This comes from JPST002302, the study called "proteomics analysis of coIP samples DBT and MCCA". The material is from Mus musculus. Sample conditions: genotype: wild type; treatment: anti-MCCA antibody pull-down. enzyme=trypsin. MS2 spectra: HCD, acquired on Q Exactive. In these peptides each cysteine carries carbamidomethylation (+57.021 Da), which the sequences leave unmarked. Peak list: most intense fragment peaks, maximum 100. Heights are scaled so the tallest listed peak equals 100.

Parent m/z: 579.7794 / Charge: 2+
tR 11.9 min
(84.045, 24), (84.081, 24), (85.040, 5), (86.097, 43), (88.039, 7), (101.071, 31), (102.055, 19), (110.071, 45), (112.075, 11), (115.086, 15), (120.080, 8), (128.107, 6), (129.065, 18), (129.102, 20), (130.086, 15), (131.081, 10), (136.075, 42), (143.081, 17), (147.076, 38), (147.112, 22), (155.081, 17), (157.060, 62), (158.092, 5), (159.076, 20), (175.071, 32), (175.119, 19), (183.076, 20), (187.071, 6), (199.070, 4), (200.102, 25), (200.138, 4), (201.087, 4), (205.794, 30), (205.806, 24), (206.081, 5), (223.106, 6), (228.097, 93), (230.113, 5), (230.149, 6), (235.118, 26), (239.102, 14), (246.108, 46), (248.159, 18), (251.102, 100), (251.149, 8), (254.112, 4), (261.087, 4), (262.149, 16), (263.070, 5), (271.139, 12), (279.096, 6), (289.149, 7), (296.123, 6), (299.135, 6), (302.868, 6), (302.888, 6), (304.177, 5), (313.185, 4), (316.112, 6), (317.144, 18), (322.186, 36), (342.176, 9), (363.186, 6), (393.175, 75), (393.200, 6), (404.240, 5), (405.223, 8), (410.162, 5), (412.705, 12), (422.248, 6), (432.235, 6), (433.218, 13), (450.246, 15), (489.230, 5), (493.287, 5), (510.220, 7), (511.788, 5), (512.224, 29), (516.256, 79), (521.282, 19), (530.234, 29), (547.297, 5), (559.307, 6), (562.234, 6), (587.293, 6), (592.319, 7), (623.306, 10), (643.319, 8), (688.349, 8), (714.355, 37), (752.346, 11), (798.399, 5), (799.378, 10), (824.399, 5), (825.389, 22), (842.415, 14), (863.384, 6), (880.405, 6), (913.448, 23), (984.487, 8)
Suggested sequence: SSAAQAIHPGYG
Estimated probability: 99%
Explained intensity: 47%
Bonds covered: 9 of 11
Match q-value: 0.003
Neutral mass: 1157.544 Da
Order taken from the database: Y11-G12
Matched peaks: y2+ (239.102), y3+ (296.123), y4+ (393.175), y5+ (530.234), y6+ (643.319), y7+ (714.355), y8+ (842.415), y9+ (913.448), y10+ (984.487), b2+ (175.071), b3+ (246.108), b4+ (317.144), y8-NH3+ (825.389), b2-H2O+ (157.060), b3-H2O+ (228.097), b4-H2O+ (299.135), a2+ (147.076), a4+ (289.149), internal SAA (230.113), internal AAQ (271.139), internal QAI (313.185), internal AIH (322.186), internal AAQA (342.176), internal IHPG (405.223), internal QAIH (450.246), imm. Q-NH3 (84.045), imm. L/I (86.097), imm. Q (101.071), imm. H (110.071), imm. Y (136.075)